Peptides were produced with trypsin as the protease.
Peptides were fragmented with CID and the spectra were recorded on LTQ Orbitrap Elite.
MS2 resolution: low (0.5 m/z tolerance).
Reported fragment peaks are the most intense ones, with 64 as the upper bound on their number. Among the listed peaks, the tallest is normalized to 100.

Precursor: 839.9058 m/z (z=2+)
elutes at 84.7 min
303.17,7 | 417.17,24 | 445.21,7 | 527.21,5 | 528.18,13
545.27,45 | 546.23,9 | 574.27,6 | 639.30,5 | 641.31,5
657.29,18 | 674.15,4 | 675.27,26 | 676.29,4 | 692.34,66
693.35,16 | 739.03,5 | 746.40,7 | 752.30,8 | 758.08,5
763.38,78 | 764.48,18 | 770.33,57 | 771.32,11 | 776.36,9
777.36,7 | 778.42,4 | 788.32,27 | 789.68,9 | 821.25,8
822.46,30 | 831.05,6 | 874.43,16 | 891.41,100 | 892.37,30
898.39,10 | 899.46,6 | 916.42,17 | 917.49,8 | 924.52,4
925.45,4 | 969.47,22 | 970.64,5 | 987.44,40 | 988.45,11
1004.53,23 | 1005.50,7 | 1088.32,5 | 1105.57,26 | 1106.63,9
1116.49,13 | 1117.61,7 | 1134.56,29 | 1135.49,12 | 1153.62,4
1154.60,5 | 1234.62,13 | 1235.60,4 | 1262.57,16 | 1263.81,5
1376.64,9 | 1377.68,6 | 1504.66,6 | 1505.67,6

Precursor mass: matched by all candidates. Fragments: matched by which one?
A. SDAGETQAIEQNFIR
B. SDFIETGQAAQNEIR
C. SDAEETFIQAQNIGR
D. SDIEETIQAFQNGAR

(D)

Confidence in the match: 99%
What each peak is:
ion	m/z
y8	891.41
y7	763.38
y6	692.34
b7-H2O	770.33
y5	545.27
b9	987.44
y8 M+1	892.37
b10	1134.56
b7	788.32
y10	1105.57
b6	675.27
y4	417.17
y9	1004.53
b9-H2O	969.47
b6-H2O	657.29
y7 M+1	764.48
b8	916.42
y8-NH3	874.43
b11	1262.57
y6 M+1	693.35
b10-H2O	1116.49
y11	1234.62
y5-NH3	528.18
b10 M+1	1135.49
b9 M+1	988.45
b7-H2O M+1	771.32
b8-H2O	898.39
y10 M+1	1106.63
b12	1376.64
b8 M+1	917.49
y9 M+1	1005.50
b4	445.21
y7-NH3	746.40
y3	303.17
b14	1504.66
b5	574.27
precursor-H2O++	831.05
b14 M+1	1505.67
b12 M+1	1377.68
b9-H2O M+1	970.64
y5-H2O	527.21
y13++	739.03
b6 M+1	676.29
y11 M+1	1235.60